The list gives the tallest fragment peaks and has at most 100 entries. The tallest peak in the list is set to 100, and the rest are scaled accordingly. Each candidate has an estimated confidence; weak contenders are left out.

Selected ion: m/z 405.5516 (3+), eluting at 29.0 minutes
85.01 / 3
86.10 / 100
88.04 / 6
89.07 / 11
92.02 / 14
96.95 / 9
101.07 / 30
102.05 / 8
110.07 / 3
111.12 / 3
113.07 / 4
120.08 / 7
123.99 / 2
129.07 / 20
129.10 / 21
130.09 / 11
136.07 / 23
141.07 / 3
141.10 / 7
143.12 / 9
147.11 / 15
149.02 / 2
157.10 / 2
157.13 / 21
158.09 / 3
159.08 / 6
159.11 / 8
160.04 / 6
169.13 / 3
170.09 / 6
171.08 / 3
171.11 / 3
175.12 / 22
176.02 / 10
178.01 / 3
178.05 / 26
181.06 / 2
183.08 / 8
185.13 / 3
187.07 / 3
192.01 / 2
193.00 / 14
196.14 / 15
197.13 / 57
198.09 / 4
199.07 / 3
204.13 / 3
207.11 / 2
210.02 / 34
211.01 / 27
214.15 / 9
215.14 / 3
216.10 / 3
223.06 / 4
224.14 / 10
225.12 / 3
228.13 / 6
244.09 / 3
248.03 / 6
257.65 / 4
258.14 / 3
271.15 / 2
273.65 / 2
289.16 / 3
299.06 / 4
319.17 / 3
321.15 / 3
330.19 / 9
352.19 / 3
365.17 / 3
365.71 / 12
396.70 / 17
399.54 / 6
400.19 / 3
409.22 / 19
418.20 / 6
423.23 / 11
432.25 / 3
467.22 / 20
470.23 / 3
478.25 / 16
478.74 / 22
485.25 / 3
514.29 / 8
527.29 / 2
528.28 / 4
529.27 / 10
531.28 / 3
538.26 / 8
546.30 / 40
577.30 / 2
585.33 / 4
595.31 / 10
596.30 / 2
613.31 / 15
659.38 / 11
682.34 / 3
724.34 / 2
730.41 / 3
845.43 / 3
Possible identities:
  QIQDAINREK (confident)
Modifications: none
Elemental formula: C50H87N17O18
Calculated mass: 1213.6415 Da
Precursor mass error: -7.0 ppm
Intensity explained: 41%
Backbone bonds with an ion: 6 of 9
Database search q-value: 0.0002
Precursor neutral mass: 1213.633 Da
Ion assignments: y1+ 147.11; y3+ 432.25; y4+ 546.30; y4++ 273.65; y5+ 659.38; y5++ 330.19; y6++ 365.71; y7++ 423.23; y1-H2O+ 129.10; y1-NH3+ 130.09; y2-H2O+ 258.14; y4-H2O+ 528.28; y4-NH3+ 529.27; y8-H2O++ 478.25; y8-NH3++ 478.74; b2-H2O+ 224.14; b2-NH3+ 225.12; b3-H2O+ 352.19; b4-H2O+ 467.22; b5-H2O+ 538.26; a1+ 101.07; a2+ 214.15; p-H2O+++ 399.54; internal-NRE 400.19; imm L/I 86.10; imm D 88.04; imm E 102.05

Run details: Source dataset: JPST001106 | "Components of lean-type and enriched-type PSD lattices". Experimental condition: organism: Rattus norvegicus. The enzyme used for digestion was trypsin. MS2 spectra: HCD, acquired on Q Exactive.